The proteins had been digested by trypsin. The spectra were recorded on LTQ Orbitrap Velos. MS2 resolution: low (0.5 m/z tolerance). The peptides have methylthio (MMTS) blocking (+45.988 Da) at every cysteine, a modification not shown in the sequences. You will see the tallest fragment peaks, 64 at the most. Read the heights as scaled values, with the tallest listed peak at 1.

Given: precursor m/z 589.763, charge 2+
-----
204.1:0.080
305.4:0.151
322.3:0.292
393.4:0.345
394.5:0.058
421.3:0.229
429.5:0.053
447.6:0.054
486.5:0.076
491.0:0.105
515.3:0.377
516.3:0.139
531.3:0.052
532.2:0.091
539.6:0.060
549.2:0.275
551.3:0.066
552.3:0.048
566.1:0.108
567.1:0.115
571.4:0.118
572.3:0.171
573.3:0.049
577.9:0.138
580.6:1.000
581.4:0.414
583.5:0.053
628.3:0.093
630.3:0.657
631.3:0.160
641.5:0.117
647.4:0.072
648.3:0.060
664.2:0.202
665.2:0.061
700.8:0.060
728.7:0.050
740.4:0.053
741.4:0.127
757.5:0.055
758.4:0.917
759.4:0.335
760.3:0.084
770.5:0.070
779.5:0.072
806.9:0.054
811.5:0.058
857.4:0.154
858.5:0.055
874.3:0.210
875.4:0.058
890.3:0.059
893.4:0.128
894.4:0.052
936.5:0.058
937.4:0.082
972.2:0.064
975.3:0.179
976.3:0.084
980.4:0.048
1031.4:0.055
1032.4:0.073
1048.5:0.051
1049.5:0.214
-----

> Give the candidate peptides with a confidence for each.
{"CGDVQDPITGK": "confident, 99%"}

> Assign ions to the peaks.
y2 204.1 | y5 515.3 | y6 630.3 | y7 758.4 | y8 857.4 | b5 549.2 | b6 664.2 | b8 874.3 | b9 975.3 | b10 1032.4 | y7-H2O 740.4 | y7-NH3 741.4 | b5-H2O 531.3 | b5-NH3 532.2 | prec-H2O++ 580.6 | y5 iso1 516.3 | y6 iso1 631.3 | b6 iso1 665.2 | y7 iso1 759.4 | y8 iso1 858.5 | b8 iso1 875.4 | b9 iso1 976.3